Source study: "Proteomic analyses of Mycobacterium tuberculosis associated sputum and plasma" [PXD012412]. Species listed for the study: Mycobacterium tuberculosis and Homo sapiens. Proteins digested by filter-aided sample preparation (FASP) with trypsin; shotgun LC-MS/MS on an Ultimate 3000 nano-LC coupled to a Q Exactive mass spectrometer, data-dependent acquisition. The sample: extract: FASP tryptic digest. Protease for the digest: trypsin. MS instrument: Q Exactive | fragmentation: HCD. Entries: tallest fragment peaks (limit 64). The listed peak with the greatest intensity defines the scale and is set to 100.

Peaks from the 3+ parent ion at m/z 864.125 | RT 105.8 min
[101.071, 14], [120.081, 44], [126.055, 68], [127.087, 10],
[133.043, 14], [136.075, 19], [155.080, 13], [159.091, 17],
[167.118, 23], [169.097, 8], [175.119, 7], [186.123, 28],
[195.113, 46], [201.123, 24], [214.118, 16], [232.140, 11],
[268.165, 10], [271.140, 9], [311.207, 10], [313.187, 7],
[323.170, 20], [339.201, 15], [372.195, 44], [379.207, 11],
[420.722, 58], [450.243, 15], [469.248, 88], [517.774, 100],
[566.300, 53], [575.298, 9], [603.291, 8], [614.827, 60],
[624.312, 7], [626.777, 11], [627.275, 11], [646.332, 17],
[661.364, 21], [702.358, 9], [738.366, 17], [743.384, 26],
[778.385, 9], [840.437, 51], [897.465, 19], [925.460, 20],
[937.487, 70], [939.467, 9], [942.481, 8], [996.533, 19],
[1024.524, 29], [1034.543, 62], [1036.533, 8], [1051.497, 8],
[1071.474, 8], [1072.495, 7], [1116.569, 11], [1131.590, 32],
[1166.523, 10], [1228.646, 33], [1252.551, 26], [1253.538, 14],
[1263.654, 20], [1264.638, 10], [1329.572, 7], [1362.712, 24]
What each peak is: [(517.774, "y10^2"), (469.248, "y9^2"), (937.487, "y9"), (1034.543, "y10"), (614.827, "y12^2"), (420.722, "y8^2"), (566.300, "y11^2"), (840.437, "y8"), (195.113, "PP internal"), (120.081, "immonium F"), (372.195, "y7^2"), (1228.646, "y12"), (1131.590, "y11"), (743.384, "y7"), (1362.712, "b14"), (167.118, "PP-28 internal"), (661.364, "b7"), (323.170, "PPQ internal"), (1263.654, "b13"), (136.075, "immonium Y"), (646.332, "y6"), (339.201, "b4"), (101.071, "immonium Q"), (155.080, "b2"), (232.140, "y2"), (311.207, "a4"), (268.165, "b3"), (127.087, "a2"), (169.097, "AP internal"), (603.291, "PFGPGF internal"), (624.312, "PPQPFG internal"), (175.119, "y1")]
Ranked matches:
  GPLAPPQPFGPGFVPPPPPPPYGPGR	0.99
Mods: none | Elemental formula: C127H180N30O29 | Monoisotopic mass: 2589.3532 Da | Bonds covered: 14 of 25 | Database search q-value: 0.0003 | Protein match: Submaxillary gland androgen-regulated protein 3B (SMR3B, P02814) | Protein positions: 33-58 | Protein's organism: Homo sapiens | Observed mass: 2589.353 Da | Stretches of unproven order: G1-P2, P5-Q7, P8-F13, P21-P24